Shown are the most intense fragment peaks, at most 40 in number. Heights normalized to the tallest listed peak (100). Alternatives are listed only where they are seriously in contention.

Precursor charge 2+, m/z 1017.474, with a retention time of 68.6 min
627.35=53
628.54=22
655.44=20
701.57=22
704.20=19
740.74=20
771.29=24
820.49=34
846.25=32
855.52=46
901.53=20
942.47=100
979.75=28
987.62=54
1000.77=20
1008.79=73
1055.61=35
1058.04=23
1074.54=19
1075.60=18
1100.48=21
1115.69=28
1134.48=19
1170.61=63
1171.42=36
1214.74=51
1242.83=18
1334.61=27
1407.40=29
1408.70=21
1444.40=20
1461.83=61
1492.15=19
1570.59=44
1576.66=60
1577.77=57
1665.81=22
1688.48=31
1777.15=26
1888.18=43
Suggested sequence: VSATVDQYDISDIYEGMK, probability 0.99
Formula: C88H136N20O33S | Monoisotopic mass: 2032.9299 Da | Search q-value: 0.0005 | Precursor neutral mass: 2032.933 Da | Order not shown by the fragments: V1-A3, T4-V5, E15-K18
Fragment ions:
y5 627.35
y5 13C 628.54
b7 701.57
y6 740.74
y7 855.52
y8 942.47
b9 979.75
precursor-H2O++ 1008.79
y9 1055.61
b10-H2O 1074.54
y10 1170.61
y10 13C 1171.42
y12 1461.83
b14 1570.59
y13 1576.66
y13 13C 1577.77
y15 1777.15

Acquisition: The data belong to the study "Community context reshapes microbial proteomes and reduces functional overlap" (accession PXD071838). Seven gut bacterial species were grown in YCFA medium with wheat straw fiber or fructose as single cultures, pairwise cultures and four-member consortia to test how community partners reshape each species' proteome. Cell pellets and culture supernatants were profiled by GeLC-MS/MS or fractionated shotgun proteomics. The proteins had been digested by trypsin. Fragmentation | CID. The fragment scans are low resolution (about ±0.5 m/z).